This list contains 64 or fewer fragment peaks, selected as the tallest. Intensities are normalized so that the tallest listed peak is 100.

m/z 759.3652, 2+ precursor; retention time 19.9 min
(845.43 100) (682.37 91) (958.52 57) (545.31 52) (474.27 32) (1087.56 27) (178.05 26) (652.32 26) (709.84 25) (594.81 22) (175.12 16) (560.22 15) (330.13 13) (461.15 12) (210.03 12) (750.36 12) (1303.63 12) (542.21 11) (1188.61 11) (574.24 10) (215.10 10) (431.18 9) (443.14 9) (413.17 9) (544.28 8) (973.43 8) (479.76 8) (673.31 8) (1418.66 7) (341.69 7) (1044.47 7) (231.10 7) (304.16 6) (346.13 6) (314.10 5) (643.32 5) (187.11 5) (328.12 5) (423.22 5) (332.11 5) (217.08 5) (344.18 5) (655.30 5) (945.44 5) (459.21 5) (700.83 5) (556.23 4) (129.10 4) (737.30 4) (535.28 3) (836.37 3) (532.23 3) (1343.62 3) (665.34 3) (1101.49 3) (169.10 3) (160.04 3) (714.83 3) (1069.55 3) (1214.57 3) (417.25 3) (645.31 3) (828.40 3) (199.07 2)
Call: VDDTELYHAGIER, confident, 99%
Mods: none
Theoretical neutral mass: 1516.7158 Da
Precursor mass error: +0.0 ppm
Intensity explained: 90%
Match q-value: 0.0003
Protein: Deoxyhypusine synthase-like protein (dys-1, Q1Q3T5)
Species: Kuenenia stuttgartiensis
Stretches of unproven order: none
What each peak is:
(845.43 100) [y7] (682.37 91) [y6] (958.52 57) [y8] (545.31 52) [y5] (474.27 32) [y4] (1087.56 27) [y9] (178.05 26) [?] (652.32 26) [y11^2] (709.84 25) [y12^2] (594.81 22) [y10^2] (175.12 16) [y1] (560.22 15) [b5] (330.13 13) [b3] (461.15 12) [internal DDTE] (210.03 12) [?] (750.36 12) [precursor-H2O^2] (1303.63 12) [y11] (542.21 11) [b5-H2O] (1188.61 11) [y10] (574.24 10) [?] (215.10 10) [b2] (431.18 9) [b4] (443.14 9) [?] (413.17 9) [b4-H2O] (544.28 8) [y9^2] (973.43 8) [b8] (479.76 8) [y8^2] (673.31 8) [b6] (1418.66 7) [y12] (341.69 7) [y6^2] (1044.47 7) [b9] (231.10 7) [internal TE] (304.16 6) [y2] (346.13 6) [internal DTE] (314.10 5) [internal DDT-H2O] (643.32 5) [y11-H2O^2] (187.11 5) [a2] (328.12 5) [internal DTE-H2O] (423.22 5) [y7^2] (332.11 5) [internal DDT] (217.08 5) [internal DT] (344.18 5) [internal TEL] (655.30 5) [b6-H2O] (945.44 5) [a8] (459.21 5) [internal DTEL] (700.83 5) [y12-H2O^2] (556.23 4) [?] (129.10 4) [?] (737.30 4) [?] (535.28 3) [y9-H2O^2] (836.37 3) [b7] (532.23 3) [a5] (1343.62 3) [b12] (665.34 3) [y6-NH3] (1101.49 3) [b10] (169.10 3) [?] (160.04 3) [?] (714.83 3) [?] (1069.55 3) [y9-H2O] (1214.57 3) [b11] (417.25 3) [y3] (645.31 3) [a6] (828.40 3) [y7-NH3] (199.07 2) [internal DT-H2O]

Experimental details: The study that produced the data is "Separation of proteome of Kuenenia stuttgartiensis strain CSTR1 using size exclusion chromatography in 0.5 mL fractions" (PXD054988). Organism of origin: Candidatus Kuenenia stuttgartensis. Conditions of this sample: run type: fraction series; strain: CSTR1; material: cell extract; extract: size exclusion fraction F3 (0.5 mL); fraction: F3. Proteins were proteolysed with trypsin. Spectra from Orbitrap Fusion, fragmentation method HCD.